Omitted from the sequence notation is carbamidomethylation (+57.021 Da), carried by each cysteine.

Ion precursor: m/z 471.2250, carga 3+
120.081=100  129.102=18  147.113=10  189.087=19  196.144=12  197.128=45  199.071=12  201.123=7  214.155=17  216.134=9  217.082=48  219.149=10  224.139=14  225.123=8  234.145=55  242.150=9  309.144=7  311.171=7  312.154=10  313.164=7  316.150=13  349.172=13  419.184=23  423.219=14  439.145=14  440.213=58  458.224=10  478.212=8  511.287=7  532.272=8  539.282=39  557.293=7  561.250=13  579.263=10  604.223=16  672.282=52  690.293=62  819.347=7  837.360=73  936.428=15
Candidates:
  QLSEVFETEDSK, probability 0.99
PTMs: none | Error: +1.2 ppm | Intensity explained: 78% | Protein match: Cell division cycle-associated protein 3 (CDCA3, Q99618) | Residues the ladder does not order: Q1-L2, S3-E4, F6-E7
Peaks accounted for: 120.081 = imm(F), 129.102 = y1-H2O, 147.113 = y1, 189.087 = int(SE-CO), 199.071 = int(SE-H2O), 201.123 = int(LS), 214.155 = a2, 216.134 = y2-H2O, 217.082 = int(SE), 224.139 = b2-H2O, 225.123 = b2-NH3, 234.145 = y2, 242.150 = b2, 311.171 = b3-H2O, 312.154 = b3-NH3, 316.150 = int(SEV), 349.172 = y3, 419.184 = y7-H2O 2+, 440.213 = b4-H2O, 458.224 = b4, 478.212 = y4, 539.282 = b5-H2O, 557.293 = b5, 561.250 = y5-H2O, 579.263 = y5, 690.293 = y6-H2O, 837.360 = y7-H2O, 936.428 = y8-H2O

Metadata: The specimen is from Homo sapiens. Enzymatic digestion was performed using trypsin. Ion dissociation was performed by HCD.